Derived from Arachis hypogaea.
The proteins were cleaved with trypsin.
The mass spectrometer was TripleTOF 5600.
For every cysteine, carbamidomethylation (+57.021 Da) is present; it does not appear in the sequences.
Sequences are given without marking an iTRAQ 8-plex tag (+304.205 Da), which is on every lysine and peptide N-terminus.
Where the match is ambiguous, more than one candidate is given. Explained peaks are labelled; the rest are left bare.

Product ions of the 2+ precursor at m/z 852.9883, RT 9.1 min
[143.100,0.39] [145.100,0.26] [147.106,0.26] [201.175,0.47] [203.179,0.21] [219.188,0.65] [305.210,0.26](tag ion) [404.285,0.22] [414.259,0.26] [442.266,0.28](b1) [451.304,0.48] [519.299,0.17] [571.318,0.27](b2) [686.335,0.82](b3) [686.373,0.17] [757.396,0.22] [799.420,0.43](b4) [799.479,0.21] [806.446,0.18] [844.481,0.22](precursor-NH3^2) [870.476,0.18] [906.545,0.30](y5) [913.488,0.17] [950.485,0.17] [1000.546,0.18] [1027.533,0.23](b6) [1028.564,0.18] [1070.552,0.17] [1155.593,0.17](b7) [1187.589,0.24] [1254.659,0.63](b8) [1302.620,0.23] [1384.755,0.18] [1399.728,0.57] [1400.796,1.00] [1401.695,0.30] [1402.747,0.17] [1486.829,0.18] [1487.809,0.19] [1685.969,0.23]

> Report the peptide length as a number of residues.
Residue count: 9.

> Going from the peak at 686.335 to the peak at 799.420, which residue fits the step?
They sit 113.085 apart, and that matches leucine or isoleucine (L/I) (residue mass 113.084).

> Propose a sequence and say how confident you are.
HEDIVEQVK - almost certain, 99%

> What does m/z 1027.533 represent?
m/z 1027.533 is b6: the first 6 residues (HEDIVE), charge 1+.

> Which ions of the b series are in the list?
b1, b2, b3, b4, b6, b7 and b8.

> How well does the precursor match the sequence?
The error is -2.8 ppm relative to the theoretical m/z of 852.9907.

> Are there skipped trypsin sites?
There are none.